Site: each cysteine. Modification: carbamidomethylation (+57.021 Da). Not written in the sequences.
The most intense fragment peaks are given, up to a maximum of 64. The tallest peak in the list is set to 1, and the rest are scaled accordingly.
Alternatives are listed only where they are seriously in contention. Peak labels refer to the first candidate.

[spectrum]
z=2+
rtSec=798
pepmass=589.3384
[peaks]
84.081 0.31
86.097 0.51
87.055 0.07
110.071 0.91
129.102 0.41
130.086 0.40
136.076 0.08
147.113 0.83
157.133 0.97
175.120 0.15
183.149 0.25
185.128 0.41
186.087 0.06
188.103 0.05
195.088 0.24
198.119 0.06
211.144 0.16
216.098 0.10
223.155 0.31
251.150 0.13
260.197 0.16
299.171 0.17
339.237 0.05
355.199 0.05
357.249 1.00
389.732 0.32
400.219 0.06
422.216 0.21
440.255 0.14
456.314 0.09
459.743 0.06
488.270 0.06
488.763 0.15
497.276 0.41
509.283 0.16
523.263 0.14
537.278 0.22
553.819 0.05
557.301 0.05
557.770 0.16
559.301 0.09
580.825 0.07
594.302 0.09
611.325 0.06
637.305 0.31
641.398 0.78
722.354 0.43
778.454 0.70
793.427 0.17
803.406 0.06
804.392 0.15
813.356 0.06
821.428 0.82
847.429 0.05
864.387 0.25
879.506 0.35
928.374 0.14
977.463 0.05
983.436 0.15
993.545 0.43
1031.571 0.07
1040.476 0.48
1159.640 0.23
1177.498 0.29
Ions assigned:
y1	147.11
y2	260.20
y3	357.25
y4	456.31
y6	641.40
y7	778.45
y7++	389.73
y8	879.51
y8++	440.26
y9	993.55
y9++	497.28
y10++	553.82
b2	185.13
b3	299.17
b4	400.22
b5	537.28
b6	594.30
b7	722.35
b8	821.43
b9++	459.74
b10	1031.57
y1-H2O	129.10
y1-NH3	130.09
y3-H2O	339.24
y9-H2O++	488.27
y9-NH3++	488.76
b8-NH3	804.39
a2	157.13
a5	509.28
a8	793.43
prec-NH3++	580.83
internal PI-CO	183.15
internal GQ	186.09
internal NT-CO	188.10
internal HG	195.09
internal PI	211.14
internal NT	216.10
internal HGQV	422.22
imm(K-NH3)	84.08
imm(L/I)	86.10
imm(N)	87.06
imm(H)	110.07
Call: AINTHGQVPIK
Chance of being right: 0.99
Next best: none in contention
PTMs: none | Formula: C52H88N16O15 | Calculated mass: 1176.6615 Da | Precursor error: +0.6 ppm | Cleavages seen: 10 of 10 | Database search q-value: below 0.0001 | From protein: Mitochondrial escape protein 2 (SMACR_09367, A0A8S8ZSS9) | Residues whose order the peaks leave open: none

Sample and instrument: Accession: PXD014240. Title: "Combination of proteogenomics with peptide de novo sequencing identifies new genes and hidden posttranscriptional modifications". Sample species: Sordaria macrospora. Cleavage enzyme: trypsin.